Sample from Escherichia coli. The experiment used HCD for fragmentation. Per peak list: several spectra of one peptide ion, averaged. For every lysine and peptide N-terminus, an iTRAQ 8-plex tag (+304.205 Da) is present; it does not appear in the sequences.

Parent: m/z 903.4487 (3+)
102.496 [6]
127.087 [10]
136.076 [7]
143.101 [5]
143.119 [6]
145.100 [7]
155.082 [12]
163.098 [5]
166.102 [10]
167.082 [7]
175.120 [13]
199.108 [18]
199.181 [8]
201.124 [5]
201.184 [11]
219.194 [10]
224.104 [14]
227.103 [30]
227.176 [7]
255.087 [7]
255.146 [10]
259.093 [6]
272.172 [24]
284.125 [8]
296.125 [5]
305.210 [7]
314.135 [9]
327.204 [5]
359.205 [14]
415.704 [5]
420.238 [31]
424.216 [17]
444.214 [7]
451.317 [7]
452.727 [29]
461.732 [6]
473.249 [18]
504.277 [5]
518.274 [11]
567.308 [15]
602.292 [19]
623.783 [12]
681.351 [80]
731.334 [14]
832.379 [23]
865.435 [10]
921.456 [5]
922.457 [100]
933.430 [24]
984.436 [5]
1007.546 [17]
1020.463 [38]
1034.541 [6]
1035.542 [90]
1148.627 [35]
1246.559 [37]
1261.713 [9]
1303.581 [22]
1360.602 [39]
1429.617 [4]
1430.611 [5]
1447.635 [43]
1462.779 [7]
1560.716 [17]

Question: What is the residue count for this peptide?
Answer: 23 amino acid residues.

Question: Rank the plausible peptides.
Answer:
1. DFNPSGIILSGGPESTTEENSPR (0.99)

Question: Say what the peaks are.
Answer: 922.457 -> b6; 1035.542 -> b7; 681.351 -> b3; 1447.635 -> y14; 1360.602 -> y13; 1020.463 -> y9; 1246.559 -> y11; 1148.627 -> b8; 420.238 -> b1; 227.103 -> internal PE; 272.172 -> y2; 933.430 -> y8; 832.379 -> y7; 1303.581 -> y12; 602.292 -> y5; 199.108 -> internal PE-CO; 473.249 -> y4; 1560.716 -> y15; 1007.546 -> a7; 567.308 -> b2; 731.334 -> y6; 359.205 -> y3; 175.120 -> y1; 155.082 -> internal GP; 623.783 -> y11^2; 127.087 -> internal GP-CO; 255.146 -> y2-NH3; 865.435 -> b5; 314.135 -> internal PES; 1261.713 -> b9; 199.181 -> internal II-CO; 284.125 -> internal GPE; 227.176 -> internal II; 1462.779 -> b12; 305.210 -> whole tag; 259.093 -> internal EE; 201.124 -> internal LS; 1430.611 -> y14-NH3; 296.125 -> internal PES-H2O; 1429.617 -> y14-H2O

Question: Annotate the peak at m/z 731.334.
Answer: The ion observed at m/z 731.334 is y6. It represents the last 6 residues (EENSPR), charge 1+.

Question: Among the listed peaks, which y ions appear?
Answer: y1, y2, y3, y4, y5, y6, y7, y8, y9, y11, y12, y13, y14 and y15.

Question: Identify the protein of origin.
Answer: GMP synthase [glutamine-hydrolyzing] (guaA, P04079), residues 48 to 70.